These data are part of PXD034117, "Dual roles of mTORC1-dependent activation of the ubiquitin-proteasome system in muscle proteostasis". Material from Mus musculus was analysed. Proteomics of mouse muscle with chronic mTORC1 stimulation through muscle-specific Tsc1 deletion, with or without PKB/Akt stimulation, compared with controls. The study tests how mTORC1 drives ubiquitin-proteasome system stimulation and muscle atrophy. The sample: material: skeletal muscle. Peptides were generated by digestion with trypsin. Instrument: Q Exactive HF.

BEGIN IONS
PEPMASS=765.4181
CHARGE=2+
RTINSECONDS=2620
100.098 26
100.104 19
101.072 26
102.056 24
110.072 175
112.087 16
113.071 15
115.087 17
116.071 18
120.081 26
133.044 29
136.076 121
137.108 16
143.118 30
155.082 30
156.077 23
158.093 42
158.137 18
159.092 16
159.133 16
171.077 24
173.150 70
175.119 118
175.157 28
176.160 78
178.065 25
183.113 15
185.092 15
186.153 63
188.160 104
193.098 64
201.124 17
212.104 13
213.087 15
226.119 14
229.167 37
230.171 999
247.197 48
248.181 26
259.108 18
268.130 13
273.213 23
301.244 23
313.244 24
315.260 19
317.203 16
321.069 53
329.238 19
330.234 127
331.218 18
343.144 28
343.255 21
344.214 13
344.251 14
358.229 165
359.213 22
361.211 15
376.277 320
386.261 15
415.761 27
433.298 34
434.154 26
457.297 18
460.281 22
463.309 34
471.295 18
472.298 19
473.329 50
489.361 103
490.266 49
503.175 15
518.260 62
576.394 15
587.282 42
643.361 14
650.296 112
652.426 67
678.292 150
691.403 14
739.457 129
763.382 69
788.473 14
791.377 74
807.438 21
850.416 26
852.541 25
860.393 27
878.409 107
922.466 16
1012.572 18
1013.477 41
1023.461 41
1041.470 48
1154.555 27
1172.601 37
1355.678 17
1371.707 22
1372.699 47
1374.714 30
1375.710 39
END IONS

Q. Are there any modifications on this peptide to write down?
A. Yes: a TMT 6/10/11-plex tag on the N-terminus, carbamidomethylation on C2, carbamidomethylation on C3 and a TMT 6/10/11-plex tag on K8.

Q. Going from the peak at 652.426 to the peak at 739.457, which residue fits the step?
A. gap=87.031; residue=serine (S); residue mass=87.032

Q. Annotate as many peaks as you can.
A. y1 +K[TMT6plex] at 376.277 | y2 +L at 489.361 | y3 +Y at 652.426 | y4 +S at 739.457 | y5 +I at 852.541 | y6 +C[Carbamidomethyl] at 1012.572 | y7 +C[Carbamidomethyl] at 1172.601 | b1 +[TMT6plex]-Q at 358.229 | b2 +C[Carbamidomethyl] at 518.260 | b3 +C[Carbamidomethyl] at 678.292 | b4 +I at 791.377 | b5 +S at 878.409 | b6 +Y at 1041.470 | b7 +L at 1154.555 | b5-H2O at 860.393 | b6-H2O at 1023.461 | a1 at 330.234 | a2 at 490.266 | a3 at 650.296 | a4 at 763.382 | a5 at 850.416 | a6 at 1013.477 | C[Carbamidomethyl]C[Carbamidomethyl]I internal at 434.154 | immonium Q at 101.072 | immonium C(cam) at 133.044 | immonium Y at 136.076 | whole tag at 230.171

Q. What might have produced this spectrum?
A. [TMT6plex]-QC[Carbamidomethyl]C[Carbamidomethyl]ISYLK[TMT6plex]
Probability correct: 0.99

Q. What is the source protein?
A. Fibulin-2 (Fbln2, P37889), residues 468 to 475.

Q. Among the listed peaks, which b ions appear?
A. b1, b2, b3, b4, b5, b6 and b7.

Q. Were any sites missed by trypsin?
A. Missed cleavages: none.

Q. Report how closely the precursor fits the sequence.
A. The m/z calculates to 765.4147, so the error is +4.5 ppm.